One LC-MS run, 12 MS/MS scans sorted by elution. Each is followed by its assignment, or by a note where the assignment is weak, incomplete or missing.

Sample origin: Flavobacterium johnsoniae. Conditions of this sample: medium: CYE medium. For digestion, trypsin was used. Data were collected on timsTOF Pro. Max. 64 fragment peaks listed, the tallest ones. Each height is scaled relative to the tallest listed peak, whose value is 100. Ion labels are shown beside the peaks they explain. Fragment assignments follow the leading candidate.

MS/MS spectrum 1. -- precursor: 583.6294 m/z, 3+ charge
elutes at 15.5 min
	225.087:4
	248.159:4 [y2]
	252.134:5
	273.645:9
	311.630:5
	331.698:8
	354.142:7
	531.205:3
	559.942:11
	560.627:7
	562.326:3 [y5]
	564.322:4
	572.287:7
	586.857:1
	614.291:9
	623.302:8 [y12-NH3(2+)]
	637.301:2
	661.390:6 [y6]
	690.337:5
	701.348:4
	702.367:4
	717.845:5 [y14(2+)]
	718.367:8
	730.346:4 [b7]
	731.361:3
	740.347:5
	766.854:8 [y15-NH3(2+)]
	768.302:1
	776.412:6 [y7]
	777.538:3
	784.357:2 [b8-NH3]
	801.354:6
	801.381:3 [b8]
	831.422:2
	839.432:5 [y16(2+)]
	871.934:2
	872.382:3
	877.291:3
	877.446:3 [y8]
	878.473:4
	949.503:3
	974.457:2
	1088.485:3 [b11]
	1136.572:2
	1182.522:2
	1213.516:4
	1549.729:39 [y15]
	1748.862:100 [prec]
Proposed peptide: AKDATQN[Deamidated]AATDVKDATK
Certainty: 55%
Lower-ranked matches: AKDATQ[Deamidated]NAATDVKDATK - 40%
Source protein: Late embryogenesis abundant protein (SAMN05444388_101126, A0A1M6RQP1); Neutral mass: 1747.866 Da

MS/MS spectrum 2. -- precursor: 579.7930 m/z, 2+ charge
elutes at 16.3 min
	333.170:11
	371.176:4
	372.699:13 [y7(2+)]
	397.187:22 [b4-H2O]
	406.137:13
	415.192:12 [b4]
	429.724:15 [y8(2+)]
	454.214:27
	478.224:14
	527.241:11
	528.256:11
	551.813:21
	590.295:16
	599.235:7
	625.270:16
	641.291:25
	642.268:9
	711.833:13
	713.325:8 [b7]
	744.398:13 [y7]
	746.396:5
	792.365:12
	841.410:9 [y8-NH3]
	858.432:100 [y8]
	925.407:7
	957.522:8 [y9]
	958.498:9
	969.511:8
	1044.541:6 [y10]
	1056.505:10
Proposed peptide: NSVNPNSIDAK
Certainty: 65%
Neutral mass: 1157.571 Da

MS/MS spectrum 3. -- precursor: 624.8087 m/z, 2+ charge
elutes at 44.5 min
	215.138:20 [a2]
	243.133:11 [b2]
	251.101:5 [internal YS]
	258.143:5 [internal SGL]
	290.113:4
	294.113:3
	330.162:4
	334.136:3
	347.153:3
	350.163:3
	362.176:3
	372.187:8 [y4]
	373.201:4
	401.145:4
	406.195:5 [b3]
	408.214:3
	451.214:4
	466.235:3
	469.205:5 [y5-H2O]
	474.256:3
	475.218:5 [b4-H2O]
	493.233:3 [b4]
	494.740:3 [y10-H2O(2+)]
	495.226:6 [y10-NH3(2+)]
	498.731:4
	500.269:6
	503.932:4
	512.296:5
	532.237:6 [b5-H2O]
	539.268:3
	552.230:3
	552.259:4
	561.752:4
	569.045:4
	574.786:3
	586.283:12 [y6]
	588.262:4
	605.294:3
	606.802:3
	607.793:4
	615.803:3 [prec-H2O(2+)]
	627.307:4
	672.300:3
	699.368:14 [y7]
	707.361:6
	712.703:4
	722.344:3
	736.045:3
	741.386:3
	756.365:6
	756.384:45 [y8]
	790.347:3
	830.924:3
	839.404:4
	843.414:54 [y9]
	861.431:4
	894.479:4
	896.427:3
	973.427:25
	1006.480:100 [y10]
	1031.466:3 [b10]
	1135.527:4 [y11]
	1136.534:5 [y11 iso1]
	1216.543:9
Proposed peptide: LEYSGLVDGD[Dehydrated]AK
Certainty: 80%
Lower-ranked matches: LEYSGLVD[Dehydrated]GDAK - 5%
Source protein: Outer membrane protein beta-barrel domain-containing protein (Fjoh_2314, A5FHH3); Neutral mass: 1247.603 Da

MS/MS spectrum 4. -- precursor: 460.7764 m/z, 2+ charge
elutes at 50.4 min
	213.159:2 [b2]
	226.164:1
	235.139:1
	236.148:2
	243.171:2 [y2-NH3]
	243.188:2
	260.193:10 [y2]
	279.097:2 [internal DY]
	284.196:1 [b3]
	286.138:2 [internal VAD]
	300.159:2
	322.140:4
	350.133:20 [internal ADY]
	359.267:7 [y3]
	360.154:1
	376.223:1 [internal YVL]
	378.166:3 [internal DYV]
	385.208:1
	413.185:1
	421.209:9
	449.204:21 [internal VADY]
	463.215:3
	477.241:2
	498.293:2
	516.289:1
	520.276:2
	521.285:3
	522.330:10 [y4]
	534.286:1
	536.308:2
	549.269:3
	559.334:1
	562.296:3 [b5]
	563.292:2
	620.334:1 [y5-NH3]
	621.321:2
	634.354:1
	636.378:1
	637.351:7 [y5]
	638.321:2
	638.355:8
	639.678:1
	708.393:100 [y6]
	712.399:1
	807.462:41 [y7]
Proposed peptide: LVADYVLK
Certainty: 99%
Formula: C44H73N9O12; Precursor mass error: +0.4 ppm; Neutral mass: 919.538 Da

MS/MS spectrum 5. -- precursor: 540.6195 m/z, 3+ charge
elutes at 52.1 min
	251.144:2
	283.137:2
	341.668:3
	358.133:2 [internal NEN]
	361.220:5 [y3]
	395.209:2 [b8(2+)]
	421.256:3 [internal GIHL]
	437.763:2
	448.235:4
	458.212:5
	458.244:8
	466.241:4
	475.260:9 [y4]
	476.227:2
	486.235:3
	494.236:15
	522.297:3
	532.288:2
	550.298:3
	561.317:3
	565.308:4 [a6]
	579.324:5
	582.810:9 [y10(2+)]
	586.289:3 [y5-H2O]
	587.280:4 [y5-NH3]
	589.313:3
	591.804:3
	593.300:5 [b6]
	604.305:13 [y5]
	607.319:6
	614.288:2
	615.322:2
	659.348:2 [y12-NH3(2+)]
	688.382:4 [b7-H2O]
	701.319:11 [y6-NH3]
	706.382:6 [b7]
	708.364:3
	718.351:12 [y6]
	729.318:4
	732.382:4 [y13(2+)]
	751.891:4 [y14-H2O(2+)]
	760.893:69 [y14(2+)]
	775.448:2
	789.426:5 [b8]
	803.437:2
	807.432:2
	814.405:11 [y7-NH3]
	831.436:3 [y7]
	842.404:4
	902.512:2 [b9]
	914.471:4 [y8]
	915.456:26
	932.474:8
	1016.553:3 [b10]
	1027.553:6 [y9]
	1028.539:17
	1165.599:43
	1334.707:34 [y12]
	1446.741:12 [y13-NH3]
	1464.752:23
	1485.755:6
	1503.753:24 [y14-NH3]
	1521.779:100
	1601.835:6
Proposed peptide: VGEGIHLT[Dehydrated]LNENSVR
Certainty: 85%
Formula: C69H114N22O23; Precursor mass error: -3.7 ppm; Source protein: Outer membrane protein OmpA (SAMN05444388_103241, A0A1M5KWV7); Neutral mass: 1618.837 Da

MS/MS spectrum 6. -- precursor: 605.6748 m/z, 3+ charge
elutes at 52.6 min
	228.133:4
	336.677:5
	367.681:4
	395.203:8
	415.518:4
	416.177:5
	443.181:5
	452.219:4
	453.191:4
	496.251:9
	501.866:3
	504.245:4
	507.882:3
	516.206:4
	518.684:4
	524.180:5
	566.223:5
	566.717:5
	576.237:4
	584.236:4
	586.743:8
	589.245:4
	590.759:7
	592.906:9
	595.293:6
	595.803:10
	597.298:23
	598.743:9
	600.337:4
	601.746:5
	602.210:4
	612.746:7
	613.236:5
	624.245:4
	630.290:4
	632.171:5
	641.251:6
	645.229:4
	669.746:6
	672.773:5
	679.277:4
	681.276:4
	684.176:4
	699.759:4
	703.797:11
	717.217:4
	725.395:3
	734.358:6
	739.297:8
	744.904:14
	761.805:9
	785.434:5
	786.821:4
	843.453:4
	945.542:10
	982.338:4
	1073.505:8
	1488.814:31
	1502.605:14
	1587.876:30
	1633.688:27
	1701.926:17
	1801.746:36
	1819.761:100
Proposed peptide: unassigned
Neutral mass: 1814.003 Da

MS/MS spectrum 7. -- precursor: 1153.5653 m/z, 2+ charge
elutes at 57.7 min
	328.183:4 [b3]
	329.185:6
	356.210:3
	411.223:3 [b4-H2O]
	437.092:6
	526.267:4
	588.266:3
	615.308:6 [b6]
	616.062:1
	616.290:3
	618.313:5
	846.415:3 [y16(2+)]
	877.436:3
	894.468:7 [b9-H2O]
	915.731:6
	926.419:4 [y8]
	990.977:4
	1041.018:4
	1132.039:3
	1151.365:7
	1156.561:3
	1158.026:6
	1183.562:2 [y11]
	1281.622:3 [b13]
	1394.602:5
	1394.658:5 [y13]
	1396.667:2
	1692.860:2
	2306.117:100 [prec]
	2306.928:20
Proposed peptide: DIVTADPSLPNASVQN[Deamidated]GTQYSK
Certainty: 70%
Lower-ranked matches: DIVTADPSLPNASVQ[Deamidated]NGTQYSK - 10%; DIVTADPSLPNASVQNGTQ[Deamidated]YSK - 10%
Source protein: Iron complex outermembrane recepter protein (SAMN05444388_11291, A0A1M5TY00); Neutral mass: 2305.116 Da

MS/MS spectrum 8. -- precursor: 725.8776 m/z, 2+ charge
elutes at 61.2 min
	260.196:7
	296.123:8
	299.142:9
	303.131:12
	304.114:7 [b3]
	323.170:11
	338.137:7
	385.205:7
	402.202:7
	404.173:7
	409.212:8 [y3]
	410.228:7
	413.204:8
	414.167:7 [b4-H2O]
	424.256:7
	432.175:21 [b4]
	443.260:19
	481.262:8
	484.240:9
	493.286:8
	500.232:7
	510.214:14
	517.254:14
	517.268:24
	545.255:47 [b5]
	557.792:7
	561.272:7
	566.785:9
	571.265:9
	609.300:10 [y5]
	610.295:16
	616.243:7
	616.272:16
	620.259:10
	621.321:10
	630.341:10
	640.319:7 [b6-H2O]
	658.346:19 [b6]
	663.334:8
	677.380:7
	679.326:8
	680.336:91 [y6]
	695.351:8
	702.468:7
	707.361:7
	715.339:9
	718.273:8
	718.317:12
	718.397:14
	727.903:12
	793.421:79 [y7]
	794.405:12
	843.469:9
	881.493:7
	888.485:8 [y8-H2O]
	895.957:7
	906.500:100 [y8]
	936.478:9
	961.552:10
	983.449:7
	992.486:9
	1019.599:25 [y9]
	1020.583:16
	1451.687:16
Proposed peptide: SESQLLLAEAAYR
Certainty: 99%
Formula: C63H103N17O22; Precursor mass error: -3.9 ppm; Source protein: Starch-binding associating with outer membrane (SAMN05444388_10230, A0A1M5IBU1); Neutral mass: 1449.741 Da

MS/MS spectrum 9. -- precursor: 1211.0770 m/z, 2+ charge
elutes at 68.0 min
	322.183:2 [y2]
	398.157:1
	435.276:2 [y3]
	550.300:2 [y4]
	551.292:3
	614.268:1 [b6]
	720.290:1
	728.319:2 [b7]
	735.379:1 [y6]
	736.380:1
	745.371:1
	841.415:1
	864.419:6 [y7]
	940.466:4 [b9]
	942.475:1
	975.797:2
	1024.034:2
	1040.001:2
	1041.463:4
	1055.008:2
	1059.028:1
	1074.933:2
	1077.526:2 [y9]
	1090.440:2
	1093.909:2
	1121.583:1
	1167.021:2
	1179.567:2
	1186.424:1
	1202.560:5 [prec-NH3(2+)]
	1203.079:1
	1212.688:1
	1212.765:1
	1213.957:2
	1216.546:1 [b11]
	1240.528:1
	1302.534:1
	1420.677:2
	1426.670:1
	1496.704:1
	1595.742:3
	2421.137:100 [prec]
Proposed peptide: VVDQN[Deamidated]GNVLM[Oxidation]EQNVEANDIFR
Certainty: 80%
Lower-ranked matches: VVDQ[Deamidated]NGNVLM[Oxidation]EQNVEANDIFR - 10%
Source protein: Isocitrate dehydrogenase [NADP] (SAMN05444388_10679, A0A1M5PWD0); Neutral mass: 2420.139 Da

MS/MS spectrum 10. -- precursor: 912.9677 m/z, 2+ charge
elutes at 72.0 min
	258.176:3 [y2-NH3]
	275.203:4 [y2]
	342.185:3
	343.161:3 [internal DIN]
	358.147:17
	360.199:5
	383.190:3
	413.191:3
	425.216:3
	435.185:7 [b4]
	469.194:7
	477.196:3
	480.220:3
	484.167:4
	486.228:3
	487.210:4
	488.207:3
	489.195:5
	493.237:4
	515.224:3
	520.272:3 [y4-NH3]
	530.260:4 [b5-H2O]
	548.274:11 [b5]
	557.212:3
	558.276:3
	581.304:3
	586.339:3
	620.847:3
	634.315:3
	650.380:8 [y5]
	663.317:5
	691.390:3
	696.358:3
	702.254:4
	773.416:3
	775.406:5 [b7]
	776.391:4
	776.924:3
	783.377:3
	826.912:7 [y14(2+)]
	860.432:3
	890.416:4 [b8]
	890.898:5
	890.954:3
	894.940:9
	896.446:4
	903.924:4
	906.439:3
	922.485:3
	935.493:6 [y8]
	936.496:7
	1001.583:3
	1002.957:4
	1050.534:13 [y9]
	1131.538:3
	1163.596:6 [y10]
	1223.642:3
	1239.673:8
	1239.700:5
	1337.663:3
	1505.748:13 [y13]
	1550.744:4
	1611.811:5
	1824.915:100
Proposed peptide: TAFDINLN[Deamidated]GNNLFDKK
Certainty: 90%
Formula: C81H125N21O27; Precursor mass error: +8.5 ppm; Source protein: Iron complex outermembrane recepter protein (SAMN05444388_101631, A0A1M5H058); Neutral mass: 1823.921 Da

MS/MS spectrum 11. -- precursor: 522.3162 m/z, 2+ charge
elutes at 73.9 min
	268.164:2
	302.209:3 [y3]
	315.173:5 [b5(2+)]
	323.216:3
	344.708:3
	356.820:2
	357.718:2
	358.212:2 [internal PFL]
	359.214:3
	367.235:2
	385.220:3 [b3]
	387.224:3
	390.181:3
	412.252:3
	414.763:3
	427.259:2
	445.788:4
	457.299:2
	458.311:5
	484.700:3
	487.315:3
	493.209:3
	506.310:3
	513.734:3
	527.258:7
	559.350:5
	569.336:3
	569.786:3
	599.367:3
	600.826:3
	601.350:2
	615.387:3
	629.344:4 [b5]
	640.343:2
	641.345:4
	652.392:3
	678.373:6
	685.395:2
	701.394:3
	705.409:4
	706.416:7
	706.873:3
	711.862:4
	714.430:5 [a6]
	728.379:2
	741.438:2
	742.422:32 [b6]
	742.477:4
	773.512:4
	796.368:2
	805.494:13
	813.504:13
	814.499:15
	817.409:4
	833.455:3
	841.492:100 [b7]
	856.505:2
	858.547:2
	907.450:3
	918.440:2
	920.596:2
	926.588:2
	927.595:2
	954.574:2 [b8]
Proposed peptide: LDRPFLVLA
Certainty: 90%
Formula: C50H82N12O12; Precursor mass error: +0.3 ppm; Neutral mass: 1042.618 Da

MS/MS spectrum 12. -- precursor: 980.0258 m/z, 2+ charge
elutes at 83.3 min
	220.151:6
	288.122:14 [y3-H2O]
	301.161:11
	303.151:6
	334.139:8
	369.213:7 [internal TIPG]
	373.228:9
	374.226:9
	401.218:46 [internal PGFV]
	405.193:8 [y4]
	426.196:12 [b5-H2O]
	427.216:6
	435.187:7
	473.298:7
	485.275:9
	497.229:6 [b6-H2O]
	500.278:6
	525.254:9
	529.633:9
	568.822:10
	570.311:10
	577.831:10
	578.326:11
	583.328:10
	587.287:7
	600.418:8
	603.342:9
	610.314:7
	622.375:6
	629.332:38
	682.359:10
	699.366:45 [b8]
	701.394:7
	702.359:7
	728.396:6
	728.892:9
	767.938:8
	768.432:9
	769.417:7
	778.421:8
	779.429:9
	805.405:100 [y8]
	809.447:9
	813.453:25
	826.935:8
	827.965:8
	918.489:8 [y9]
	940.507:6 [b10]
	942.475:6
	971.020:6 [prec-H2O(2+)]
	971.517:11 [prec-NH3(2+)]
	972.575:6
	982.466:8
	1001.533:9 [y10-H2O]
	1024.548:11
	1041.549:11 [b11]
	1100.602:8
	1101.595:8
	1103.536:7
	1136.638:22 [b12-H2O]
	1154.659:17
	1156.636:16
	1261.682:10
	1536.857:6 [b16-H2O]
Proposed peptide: APSSTAALLQTIPGFVVEAS
Certainty: 90%
Formula: C88H143N21O29; Precursor mass error: +0.5 ppm; Neutral mass: 1958.037 Da